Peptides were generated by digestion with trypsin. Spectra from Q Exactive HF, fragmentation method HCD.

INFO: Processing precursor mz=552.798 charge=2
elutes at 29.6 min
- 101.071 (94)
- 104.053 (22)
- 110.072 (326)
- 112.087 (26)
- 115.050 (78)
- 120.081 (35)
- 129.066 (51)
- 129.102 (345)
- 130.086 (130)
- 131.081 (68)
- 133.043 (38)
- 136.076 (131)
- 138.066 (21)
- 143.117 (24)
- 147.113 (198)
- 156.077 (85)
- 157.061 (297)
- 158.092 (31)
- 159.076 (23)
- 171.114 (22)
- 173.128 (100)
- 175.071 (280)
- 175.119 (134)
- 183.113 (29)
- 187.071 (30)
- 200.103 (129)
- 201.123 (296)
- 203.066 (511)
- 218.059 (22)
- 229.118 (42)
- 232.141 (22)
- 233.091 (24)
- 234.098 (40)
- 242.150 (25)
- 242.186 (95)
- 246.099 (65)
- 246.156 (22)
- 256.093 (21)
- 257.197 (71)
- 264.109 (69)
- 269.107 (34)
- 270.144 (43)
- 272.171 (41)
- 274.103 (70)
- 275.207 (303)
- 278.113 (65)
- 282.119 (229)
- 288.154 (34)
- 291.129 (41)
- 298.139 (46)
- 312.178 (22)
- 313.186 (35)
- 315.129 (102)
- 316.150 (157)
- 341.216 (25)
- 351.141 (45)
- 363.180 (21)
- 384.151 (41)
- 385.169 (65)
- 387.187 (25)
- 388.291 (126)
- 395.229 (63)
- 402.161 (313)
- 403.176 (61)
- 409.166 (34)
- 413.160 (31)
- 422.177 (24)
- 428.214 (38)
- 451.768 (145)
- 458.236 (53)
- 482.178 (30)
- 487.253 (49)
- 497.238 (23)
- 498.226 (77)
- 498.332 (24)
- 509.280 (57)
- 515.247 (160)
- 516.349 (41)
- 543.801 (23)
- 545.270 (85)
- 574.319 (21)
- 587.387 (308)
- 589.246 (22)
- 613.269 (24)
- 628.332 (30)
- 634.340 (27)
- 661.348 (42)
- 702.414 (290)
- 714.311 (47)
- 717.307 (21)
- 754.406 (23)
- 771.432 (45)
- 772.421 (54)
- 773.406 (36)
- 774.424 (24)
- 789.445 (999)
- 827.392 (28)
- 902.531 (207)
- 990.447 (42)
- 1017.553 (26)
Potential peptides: {"SDISDAQIKK": "99%"}
Modified residues: none | Chemical formula: C46H81N13O18 | Calculated mass: 1103.5823 Da | Explained intensity: 65% | Neutral mass: 1103.581 Da
Peak annotations:
101.071	immonium Q
129.102	y1-H2O
130.086	y1-NH3
147.113	y1
159.076	DA-CO internal
173.128	IS-CO internal
175.071	a2
183.113	IS-H2O internal
187.071	DA internal
200.103	AQ internal
201.123	IS internal
203.066	b2
229.118	DI internal
242.150	QI internal
242.186	IK internal
256.093	SDA-H2O internal
257.197	y2-H2O
274.103	SDA internal
275.207	y2
288.154	a3
298.139	b3-H2O
313.186	AQI internal
315.129	DAQ internal
316.150	b3
385.169	b4-H2O
387.187	ISDA internal
388.291	y3
395.229	y7++
402.161	SDAQ internal
428.214	DAQI internal
451.768	y8++
509.280	y9++
516.349	y4
587.387	y5
589.246	b6
702.414	y6
717.307	b7
771.432	y7-H2O
772.421	y7-NH3
789.445	y7
902.531	y8
1017.553	y9